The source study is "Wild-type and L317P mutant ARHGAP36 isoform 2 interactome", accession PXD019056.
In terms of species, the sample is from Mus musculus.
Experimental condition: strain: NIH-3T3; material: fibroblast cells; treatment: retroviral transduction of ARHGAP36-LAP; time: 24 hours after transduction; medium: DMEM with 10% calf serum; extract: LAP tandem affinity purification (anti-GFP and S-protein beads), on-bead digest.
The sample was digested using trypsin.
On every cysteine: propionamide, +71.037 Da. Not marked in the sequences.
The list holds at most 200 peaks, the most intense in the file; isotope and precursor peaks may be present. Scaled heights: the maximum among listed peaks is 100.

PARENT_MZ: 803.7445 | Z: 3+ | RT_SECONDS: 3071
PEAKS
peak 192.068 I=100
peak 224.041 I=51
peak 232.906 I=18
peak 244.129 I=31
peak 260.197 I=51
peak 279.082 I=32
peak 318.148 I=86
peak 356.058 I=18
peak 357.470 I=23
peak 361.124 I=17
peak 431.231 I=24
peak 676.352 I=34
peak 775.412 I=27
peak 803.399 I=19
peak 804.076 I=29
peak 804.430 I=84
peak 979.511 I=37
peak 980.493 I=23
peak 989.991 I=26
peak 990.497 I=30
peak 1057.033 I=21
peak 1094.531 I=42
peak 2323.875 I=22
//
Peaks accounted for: 244.129 = DK internal; 260.197 = y2; 318.148 = b3; 431.231 = b4; 676.352 = y6; 775.412 = y7; 979.511 = y9; 989.991 = y18 2+; 990.497 = y18 2+ iso1; 1094.531 = y10
Sequence: LGM[Oxidation]IVDKIDADKDGFVTEGELK (confidence 0.90)
Mods: oxidation on M3 | Formula: C105H173N25O37S | Precursor error: -1.2 ppm | Matched intensity: 46% | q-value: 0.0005 | Species: Mus musculus | Neutral mass: 2408.212 Da | Order not shown by the fragments: L1-M3, V5-K12, G14-F15, T17-E20, L21-K22